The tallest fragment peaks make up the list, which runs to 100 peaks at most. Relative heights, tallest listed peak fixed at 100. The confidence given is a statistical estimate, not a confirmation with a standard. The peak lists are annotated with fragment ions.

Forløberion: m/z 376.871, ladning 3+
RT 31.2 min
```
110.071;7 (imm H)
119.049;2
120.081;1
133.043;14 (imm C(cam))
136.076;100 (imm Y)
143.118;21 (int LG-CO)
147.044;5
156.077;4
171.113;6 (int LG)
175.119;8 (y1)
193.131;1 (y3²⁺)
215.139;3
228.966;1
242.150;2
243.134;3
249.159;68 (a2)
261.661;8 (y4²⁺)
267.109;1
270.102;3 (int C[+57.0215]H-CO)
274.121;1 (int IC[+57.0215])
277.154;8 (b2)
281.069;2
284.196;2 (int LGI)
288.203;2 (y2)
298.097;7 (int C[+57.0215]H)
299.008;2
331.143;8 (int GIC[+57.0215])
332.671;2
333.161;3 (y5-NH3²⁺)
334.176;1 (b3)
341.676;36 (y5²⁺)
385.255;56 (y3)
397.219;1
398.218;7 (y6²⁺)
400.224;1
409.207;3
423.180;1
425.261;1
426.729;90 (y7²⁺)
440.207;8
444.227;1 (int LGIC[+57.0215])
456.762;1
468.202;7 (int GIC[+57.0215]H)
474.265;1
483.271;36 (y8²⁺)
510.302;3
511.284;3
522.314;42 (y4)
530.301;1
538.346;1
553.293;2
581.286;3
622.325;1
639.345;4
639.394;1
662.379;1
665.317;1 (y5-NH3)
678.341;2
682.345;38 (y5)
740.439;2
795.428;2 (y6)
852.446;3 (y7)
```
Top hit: YLGIC[+57.0215]HPLR
Confidence in the match: 99%
Modified residues: carbamidomethylation on C5; Share of listed intensity explained: 89%; Bonds covered: 8 of 8; Measured neutral mass: 1127.591 Da

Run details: Note that fragmentation was by HCD. Origin: chemical peptide synthesis.